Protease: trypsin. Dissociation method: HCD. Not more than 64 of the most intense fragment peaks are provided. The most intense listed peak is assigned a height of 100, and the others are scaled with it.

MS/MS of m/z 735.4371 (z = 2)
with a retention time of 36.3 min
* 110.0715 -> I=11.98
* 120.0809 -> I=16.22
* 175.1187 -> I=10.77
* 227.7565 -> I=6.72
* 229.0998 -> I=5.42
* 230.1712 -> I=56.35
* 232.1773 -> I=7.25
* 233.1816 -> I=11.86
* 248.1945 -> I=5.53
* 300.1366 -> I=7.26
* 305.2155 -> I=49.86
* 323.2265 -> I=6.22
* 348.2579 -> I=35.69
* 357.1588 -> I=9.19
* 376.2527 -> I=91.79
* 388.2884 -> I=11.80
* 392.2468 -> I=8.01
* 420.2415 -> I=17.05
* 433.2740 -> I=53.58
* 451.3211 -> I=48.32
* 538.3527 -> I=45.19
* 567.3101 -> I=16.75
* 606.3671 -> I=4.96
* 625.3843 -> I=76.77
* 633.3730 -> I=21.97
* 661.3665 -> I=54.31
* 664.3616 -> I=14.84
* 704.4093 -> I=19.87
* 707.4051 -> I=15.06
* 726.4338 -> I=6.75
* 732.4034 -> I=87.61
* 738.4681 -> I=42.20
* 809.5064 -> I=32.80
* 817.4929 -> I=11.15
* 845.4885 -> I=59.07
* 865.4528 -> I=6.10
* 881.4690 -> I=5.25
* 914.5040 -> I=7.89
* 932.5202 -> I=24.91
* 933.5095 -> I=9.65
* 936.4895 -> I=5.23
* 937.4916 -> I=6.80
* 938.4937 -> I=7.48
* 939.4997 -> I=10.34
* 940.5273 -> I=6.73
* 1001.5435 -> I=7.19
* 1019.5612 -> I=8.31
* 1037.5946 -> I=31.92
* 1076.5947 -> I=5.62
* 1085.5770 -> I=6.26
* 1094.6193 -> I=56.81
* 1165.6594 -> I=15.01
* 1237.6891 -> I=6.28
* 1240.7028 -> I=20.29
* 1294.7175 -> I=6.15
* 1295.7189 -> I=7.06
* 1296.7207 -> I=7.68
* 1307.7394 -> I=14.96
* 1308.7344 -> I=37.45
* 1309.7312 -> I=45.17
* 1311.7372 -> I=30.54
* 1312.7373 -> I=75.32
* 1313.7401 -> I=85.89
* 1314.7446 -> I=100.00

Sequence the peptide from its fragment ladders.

The precursor ion at m/z 735.4371 carries charge 2+, so its neutral mass is 1468.860 Da.

y ladder from the C-terminus, baseline water + proton = 19.018:
y1 451.3211: +432.3033 = K(+304.21)
y2 538.3527: +87.0316 = S
y3 625.3843: +87.0316 = S
y4 738.4681: +113.0838 = L/I
y5 809.5064: +71.0383 = A
y7 1037.5946: +228.0882 = a mass that would fit M + P, or N + N
y8 1094.6193: +57.0247 = G
MH+ - last y ion: 375.25 = A with the terminal +304.21

The b-ion series, read from the N-terminus, with a start of 1.007 (one proton):
b1 376.2527: +375.2454 = A with the terminal +304.21
b2 433.2740: +57.0213 = G
b4 661.3665: +228.0925 = a mass that would fit D + L/I, or E + V, or M + P, or N + N
b5 732.4034: +71.0369 = A
b6 845.4885: +113.0851 = L/I
b7 932.5202: +87.0317 = S
b8 1019.5612: +87.0410 = S
Last b ion to MH+ minus water: 432.30 = K(+304.21)

Partial sequence: [+304.2071]-AG<gap 228.0925>ALSSK[+304.2071]. I and L are not distinguished.

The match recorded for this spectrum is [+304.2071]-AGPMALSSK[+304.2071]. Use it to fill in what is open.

228.0925 Da is PM, whose residues add up to 228.093.
Calculated mass 1468.857 Da; observed 1468.860 Da.

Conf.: very strong
Peak labels: internal PM at 229.0998 | internal PMA at 300.1366 | cleaved tag at 305.2155 | a1 at 348.2579 | internal GPMA at 357.1588 | b1 at 376.2527 | b2 at 433.2740 | y1 at 451.3211 | y2 at 538.3527 | y3 at 625.3843 | a4 at 633.3730 | b4 at 661.3665 | a5 at 704.4093 | p-H2O 2+ at 726.4338 | b5 at 732.4034 | y4 at 738.4681 | y5 at 809.5064 | a6 at 817.4929 | b6 at 845.4885 | b7-H2O at 914.5040 | b7 at 932.5202 | b8-H2O at 1001.5435 | b8 at 1019.5612 | y7 at 1037.5946 | y8 at 1094.6193